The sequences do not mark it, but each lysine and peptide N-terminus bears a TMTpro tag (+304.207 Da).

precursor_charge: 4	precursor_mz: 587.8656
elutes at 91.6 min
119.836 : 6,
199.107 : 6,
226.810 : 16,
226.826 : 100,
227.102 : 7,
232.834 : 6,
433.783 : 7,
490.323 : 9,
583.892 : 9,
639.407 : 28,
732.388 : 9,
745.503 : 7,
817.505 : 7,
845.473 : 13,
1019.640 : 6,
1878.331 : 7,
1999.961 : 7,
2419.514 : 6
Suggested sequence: KELLGQLLLDEIVTR - 0.90
Cleavages seen: 5 of 14; Observed mass: 2347.433 Da; Order not fixed by the main ion series: K1-E2, L4-Q6, D10-R15
Explained peaks: b2++ = 433.783, b3++ = 490.323, b6++ = 639.407, y6 = 732.388, y7 = 845.473

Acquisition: Proteolysis: trypsin. The instrument was Orbitrap Fusion Lumos.